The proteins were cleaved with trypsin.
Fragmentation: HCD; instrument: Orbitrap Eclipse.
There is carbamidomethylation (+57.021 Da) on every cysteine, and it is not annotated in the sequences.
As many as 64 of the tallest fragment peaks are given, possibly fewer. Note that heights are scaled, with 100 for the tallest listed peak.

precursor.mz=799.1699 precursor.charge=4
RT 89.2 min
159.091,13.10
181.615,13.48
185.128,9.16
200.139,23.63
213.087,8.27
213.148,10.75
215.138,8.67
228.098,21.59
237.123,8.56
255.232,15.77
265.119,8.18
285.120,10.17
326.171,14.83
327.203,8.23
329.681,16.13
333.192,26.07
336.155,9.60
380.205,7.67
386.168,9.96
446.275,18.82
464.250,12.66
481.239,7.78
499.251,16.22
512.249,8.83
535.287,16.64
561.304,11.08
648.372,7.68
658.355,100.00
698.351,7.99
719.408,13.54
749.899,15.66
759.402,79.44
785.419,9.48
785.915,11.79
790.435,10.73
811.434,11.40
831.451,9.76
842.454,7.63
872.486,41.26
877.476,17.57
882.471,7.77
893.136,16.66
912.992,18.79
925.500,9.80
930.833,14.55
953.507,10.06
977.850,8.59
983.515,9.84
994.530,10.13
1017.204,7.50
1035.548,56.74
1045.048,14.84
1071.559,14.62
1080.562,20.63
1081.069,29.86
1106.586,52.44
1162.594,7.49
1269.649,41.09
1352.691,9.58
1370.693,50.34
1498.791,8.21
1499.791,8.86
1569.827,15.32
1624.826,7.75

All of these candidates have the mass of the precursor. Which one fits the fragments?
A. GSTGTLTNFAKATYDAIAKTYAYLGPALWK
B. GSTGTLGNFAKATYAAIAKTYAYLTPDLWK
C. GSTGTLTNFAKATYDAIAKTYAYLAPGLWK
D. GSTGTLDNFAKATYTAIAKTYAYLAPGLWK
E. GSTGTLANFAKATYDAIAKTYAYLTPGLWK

The answer is B, GSTGTLGNFAKATYAAIAKTYAYLTPDLWK. Number of matched b and y ions: 6 for A, 26 for B, 6 for C, 6 for D and 7 for E.

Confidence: 99%
Interpreted peaks: 159.091 [Imm-W], 185.128 [internal-AI], 200.139 [internal-AK], 213.087 [internal-PD], 215.138 [internal-TL], 228.098 [b3-H2O], 237.123 [internal-TY-CO], 265.119 [internal-TY], 285.120 [b4-H2O], 326.171 [internal-PDL], 327.203 [internal-AAIA], 329.681 [y5²⁺], 333.192 [y2], 336.155 [internal-ATY], 380.205 [y6²⁺], 386.168 [b5-H2O], 446.275 [y3], 464.250 [internal-KATY], 499.251 [b6-H2O], 512.249 [internal-PDLW], 561.304 [y4], 658.355 [y5], 749.899 [y12²⁺], 759.402 [y6], 785.419 [y13²⁺], 785.915 [y13²⁺+i], 872.486 [y7], 877.476 [y15²⁺], 893.136 [y24³⁺], 912.992 [y16²⁺], 930.833 [y25³⁺], 983.515 [y27³⁺], 994.530 [y17²⁺], 1017.204 [y28³⁺], 1035.548 [y8], 1045.048 [y18²⁺], 1080.562 [y19²⁺], 1081.069 [y19²⁺+i], 1106.586 [y9], 1269.649 [y10], 1352.691 [y11-H2O], 1370.693 [y11], 1498.791 [y12], 1499.791 [y12+i], 1569.827 [y13], 1624.826 [b17]